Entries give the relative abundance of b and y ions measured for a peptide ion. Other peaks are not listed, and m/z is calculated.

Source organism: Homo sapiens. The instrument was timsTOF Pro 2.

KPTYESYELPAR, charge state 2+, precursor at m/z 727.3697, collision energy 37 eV
(226.15, 41)(b_2) (343.21, 30)(y_3) (456.29, 54)(y_4) (490.27, 100)(b_4) (585.34, 37)(y_5)
(619.31, 24)(b_5) (706.34, 65)(b_6) (835.43, 30)(y_7) (964.47, 41)(y_8) (998.45, 23)(b_8)
(1127.54, 66)(y_9) (1228.58, 9)(y_10) (1325.64, 47)(y_11)

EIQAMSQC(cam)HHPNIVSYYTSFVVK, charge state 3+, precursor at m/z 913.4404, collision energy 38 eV
(371.19, 76)(b_3) (442.23, 25)(b_4) (611.76, 30)(b_10++) (680.40, 60)(y_6) (717.31, 56)(b_12++)
(773.85, 100)(b_13++) (975.98, 72)(y_16++) (1040.01, 65)(y_17++) (1083.53, 50)(y_18++) (1093.56, 96)(y_9)
(1149.05, 41)(y_19++) (1222.51, 76)(b_10) (1248.59, 62)(y_21++)

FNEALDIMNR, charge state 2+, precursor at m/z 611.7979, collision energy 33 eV
(391.16, 57)(b_3) (420.20, 34)(y_3) (533.29, 100)(y_4) (648.31, 26)(y_5) (761.40, 80)(y_6)
(832.43, 88)(y_7) (961.48, 56)(y_8)

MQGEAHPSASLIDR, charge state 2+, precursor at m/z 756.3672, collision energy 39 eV
(517.21, 100)(b_5) (654.27, 48)(b_6) (674.38, 44)(y_6) (751.32, 59)(b_7) (761.42, 21)(y_7)
(858.47, 66)(y_8) (1066.56, 39)(y_10) (1337.62, 17)(b_13) (1380.69, 41)(y_13)

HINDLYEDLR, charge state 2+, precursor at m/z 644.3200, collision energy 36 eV
(288.20, 89)(y_2) (480.22, 39)(b_4) (532.27, 53)(y_4) (593.30, 63)(b_5) (695.34, 84)(y_5)
(808.42, 100)(y_6) (923.45, 73)(y_7) (1000.44, 45)(b_8) (1037.49, 73)(y_8) (1150.57, 7)(y_9)

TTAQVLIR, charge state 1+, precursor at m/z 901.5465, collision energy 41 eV
(274.14, 71)(b_3) (402.20, 72)(b_4) (501.27, 100)(b_5) (628.41, 63)(y_5) (699.45, 41)(y_6)
(727.43, 44)(b_7)

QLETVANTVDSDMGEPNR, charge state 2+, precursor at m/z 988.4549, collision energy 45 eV
(242.15, 100)(b_2) (472.24, 81)(b_4) (571.31, 49)(b_5) (572.28, 15)(y_5) (642.35, 72)(b_6)
(905.38, 23)(y_8) (1020.41, 19)(y_9) (1220.52, 33)(y_11) (1405.60, 33)(y_13)